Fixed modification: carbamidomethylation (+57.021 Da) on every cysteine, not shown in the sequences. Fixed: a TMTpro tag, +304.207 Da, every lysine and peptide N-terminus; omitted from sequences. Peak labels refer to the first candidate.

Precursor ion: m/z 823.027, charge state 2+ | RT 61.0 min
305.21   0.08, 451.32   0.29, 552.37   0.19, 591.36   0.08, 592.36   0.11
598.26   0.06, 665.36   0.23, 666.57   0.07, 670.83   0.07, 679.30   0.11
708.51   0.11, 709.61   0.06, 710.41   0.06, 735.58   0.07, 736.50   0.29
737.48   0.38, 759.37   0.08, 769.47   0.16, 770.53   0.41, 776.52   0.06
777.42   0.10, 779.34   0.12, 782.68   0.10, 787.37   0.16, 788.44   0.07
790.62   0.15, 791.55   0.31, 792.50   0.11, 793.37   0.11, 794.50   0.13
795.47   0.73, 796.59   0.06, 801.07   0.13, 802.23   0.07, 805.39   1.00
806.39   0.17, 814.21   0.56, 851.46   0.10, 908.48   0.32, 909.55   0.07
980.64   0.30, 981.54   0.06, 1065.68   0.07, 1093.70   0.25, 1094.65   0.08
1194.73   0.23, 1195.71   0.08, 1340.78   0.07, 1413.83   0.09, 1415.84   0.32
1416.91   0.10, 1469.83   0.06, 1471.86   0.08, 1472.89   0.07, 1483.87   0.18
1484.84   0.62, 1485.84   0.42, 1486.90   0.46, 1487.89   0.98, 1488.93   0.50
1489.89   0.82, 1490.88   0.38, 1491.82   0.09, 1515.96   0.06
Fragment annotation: 451.32 = y1 +K; 665.36 = y3 +TI; 908.48 = y6 +GGE; 737.48 = b1 +K; 980.64 = b4 +GGE; 1194.73 = b6 +TI; 777.42 = b2-NH3 or y4-NH3; 794.50 = y4 or b2; 851.46 = y5 or b3; 814.21 = precursor-H2O^2; 909.55 = y6 iso1; 981.54 = b4 iso1; 1195.71 = b6 iso1
Peptide: KGGETIK (85%); anything else (15%)
Mods: only the fixed ones
Elemental formula: C55[13C]21H132N12[15N]6O20
Calculated mass: 1644.0392 Da
Explained intensity: 21%
Bond coverage: 3 of 6
Neutral mass: 1644.039 Da
Stretches of unproven order: G2-E4, T5-I6

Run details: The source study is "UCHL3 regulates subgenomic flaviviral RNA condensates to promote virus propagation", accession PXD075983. Sample organism: Homo sapiens. Biotin-labelled proteins captured on streptavidin magnetic beads, eluted by boiling, digested, TMT labelled, peptides fractionated; LC-MS/MS on Q Exactive Orbitrap. Recorded for this sample: strain: HEK293; material: streptavidin pulldown of cell lysate; extract: biotinylated proteins (BASU proximity labelling, streptavidin enrichment); mixed conditions: ZIKV sfRNA-BoxB or control RNA motif, Zika virus or mock infection. Enzymatic digestion was performed using trypsin. Instrument used: Q Exactive HF. Fragmentation used: CID. Expect fragment mass errors of up to 0.5 m/z.